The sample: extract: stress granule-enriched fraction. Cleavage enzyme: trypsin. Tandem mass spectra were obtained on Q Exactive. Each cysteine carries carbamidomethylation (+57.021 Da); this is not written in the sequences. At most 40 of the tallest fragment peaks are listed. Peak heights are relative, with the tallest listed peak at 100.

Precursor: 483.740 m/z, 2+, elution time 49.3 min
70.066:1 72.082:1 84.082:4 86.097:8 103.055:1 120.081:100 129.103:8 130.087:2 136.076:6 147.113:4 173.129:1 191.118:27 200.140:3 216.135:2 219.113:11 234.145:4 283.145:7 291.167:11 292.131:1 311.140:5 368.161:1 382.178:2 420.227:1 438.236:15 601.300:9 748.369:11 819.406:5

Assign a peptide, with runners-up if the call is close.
{"FAFYFGSK": 0.99}

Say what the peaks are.
y1 at 147.11, y2 at 234.15, y3 at 291.17, y4 at 438.24, y5 at 601.30, y6 at 748.37, y7 at 819.41, b2 at 219.11, y1-H2O at 129.10, y1-NH3 at 130.09, y2-H2O at 216.14, y4-H2O at 420.23, a2 at 191.12, int(FY-CO) at 283.15, int(FGS) at 292.13, int(FY) at 311.14, int(YFG) at 368.16, int(AFY) at 382.18, immonium K-NH3 at 84.08, immonium F at 120.08, immonium Y at 136.08

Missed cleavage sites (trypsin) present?
Missed cleavages: none.

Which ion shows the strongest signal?
mz=120.081; ion=immonium F; description=the immonium ion of phenylalanine